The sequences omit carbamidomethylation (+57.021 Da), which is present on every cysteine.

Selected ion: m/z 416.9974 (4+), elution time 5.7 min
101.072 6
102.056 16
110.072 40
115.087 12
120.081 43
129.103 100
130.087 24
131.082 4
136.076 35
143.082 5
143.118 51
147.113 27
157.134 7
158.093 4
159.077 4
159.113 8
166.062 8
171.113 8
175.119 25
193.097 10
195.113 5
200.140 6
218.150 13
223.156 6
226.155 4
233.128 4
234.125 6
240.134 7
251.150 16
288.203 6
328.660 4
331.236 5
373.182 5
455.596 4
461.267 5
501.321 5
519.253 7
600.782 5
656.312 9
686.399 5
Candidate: GILHKEKLEQGTLAK (highly likely)
Modified residues: none
Formula: C74H129N21O22
Intensity explained: 53%
Cleavages seen: 5 of 14
Protein match: Nuclear body protein SP140-like protein (SP140L, Q9H930)
Location: 312-326
Taxon: Homo sapiens
Observed mass: 1663.960 Da
Residues whose order the peaks leave open: G1-I2, H4-T12
Explained peaks:
  101.072 immonium Q
  102.056 immonium E
  110.072 immonium H
  129.103 y1-H2O
  130.087 y1-NH3
  143.118 a2
  147.113 y1
  171.113 b2
  200.140 y2-H2O
  218.150 y2
  331.236 y3
  461.267 y12+++

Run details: The biological material was derived from Homo sapiens. Conditions of this sample: material: peripheral blood mononuclear cells; treatment: inflammatory stimulation plus dexamethasone; extract: nuclear proteins; method: Q Exactive LC-MS/MS. The protease used was trypsin. Precursor fragmentation: HCD.